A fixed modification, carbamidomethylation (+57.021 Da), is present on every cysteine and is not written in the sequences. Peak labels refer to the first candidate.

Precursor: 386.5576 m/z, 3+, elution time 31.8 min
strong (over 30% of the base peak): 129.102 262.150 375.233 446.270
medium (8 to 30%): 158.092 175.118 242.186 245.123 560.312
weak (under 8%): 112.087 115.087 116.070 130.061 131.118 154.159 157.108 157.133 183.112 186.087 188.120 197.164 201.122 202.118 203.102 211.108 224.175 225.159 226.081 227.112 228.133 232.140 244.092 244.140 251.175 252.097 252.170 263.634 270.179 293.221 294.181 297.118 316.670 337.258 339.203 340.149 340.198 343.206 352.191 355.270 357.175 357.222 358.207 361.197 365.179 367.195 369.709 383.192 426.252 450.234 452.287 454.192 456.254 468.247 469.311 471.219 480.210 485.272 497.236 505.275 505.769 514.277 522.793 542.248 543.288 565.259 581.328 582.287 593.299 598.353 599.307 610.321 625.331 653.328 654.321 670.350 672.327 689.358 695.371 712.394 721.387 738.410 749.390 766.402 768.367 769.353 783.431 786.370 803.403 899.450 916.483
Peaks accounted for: y1 = 175.118, y2 = 262.150, y3 = 375.233, y3^2+ = 188.120, y4 = 446.270, y5 = 560.312, y6 = 689.358, y7 = 803.403, y8 = 916.483, y9^2+ = 522.793, b2 = 242.186, b3 = 355.270, b4 = 469.311, b5 = 598.353, b6 = 712.394, b7 = 783.431, y1-H2O = 157.108, y1-NH3 = 158.092, y2-H2O = 244.140, y2-NH3 = 245.123, y3-H2O = 357.222, y3-NH3 = 358.207, y5-NH3 = 543.288, y6-NH3 = 672.327, y7-NH3 = 786.370, y8-NH3 = 899.450, y8-NH3^2+ = 450.234, y9-NH3^2+ = 514.277, b2-H2O = 224.175, b2-NH3 = 225.159, b3-H2O = 337.258, b4-NH3 = 452.287, b5-NH3 = 581.328, b6-NH3 = 695.371, b7-NH3 = 766.402, internal IS-H2O = 183.112, internal NA = 186.087, internal IS = 201.122, internal NE-H2O = 226.081, internal LN = 228.133, internal NE = 244.092, internal LNE = 357.175, internal LNEN = 471.219, internal KLNE = 485.272, imm R-NH3 = 112.087
Call: LKLNENAISR
Assignment confidence: 0.99
Theoretical neutral mass: 1156.6564 Da; Precursor error: -4.7 ppm; Organism: Homo sapiens; Order not fixed by the main ion series: none

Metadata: Taxonomy: Homo sapiens. The protease here was trypsin. The spectra were recorded with HCD fragmentation.